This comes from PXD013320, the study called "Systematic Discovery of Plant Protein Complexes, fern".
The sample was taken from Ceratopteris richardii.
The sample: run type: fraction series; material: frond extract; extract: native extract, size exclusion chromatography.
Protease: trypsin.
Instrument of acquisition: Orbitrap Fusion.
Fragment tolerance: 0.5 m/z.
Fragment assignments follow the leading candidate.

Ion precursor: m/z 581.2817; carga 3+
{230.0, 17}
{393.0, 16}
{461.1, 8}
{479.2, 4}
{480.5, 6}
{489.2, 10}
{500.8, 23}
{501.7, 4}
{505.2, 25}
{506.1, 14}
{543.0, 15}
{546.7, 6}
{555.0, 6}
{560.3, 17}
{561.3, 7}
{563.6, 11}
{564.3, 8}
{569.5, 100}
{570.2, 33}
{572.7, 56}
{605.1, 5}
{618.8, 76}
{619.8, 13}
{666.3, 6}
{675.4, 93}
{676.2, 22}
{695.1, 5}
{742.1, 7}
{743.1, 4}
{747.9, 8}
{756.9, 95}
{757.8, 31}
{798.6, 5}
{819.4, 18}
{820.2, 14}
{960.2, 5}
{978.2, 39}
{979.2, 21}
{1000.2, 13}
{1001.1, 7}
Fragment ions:
- 479.2: y4
- 695.1: y6 +TD
- 1000.2: y9 +PAH
- 500.8: y9++
- 569.5: y10++ +H
- 618.8: y11++ +V
- 675.4: y12++ +L
- 756.9: y13++ +Y
- 505.2: y13+++
- 543.0: y14+++ +N
- 230.0: b2 +DN
- 393.0: b3 +Y
- 605.1: b5 +LV
- 742.1: b6 +H
- 798.6: b14++
- 461.1: y4-H2O
- 560.3: y10-H2O++
- 666.3: y12-H2O++
- 747.9: y13-H2O++
- 743.1: b6 isotope
- 1001.1: y9 isotope
Match: DNYLVHPAHTDFANK
Estimated confidence: firm, 99%
PTMs: none; Chemical formula: C78H112N22O24; Monoisotopic mass: 1740.8220 Da; Matched intensity: 63%; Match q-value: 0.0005; Protein: Stress-response A/B barrel domain-containing protein (KP509_25G027500, A0A8T2RQQ8); Protein positions: 71-85; Measured neutral mass: 1740.823 Da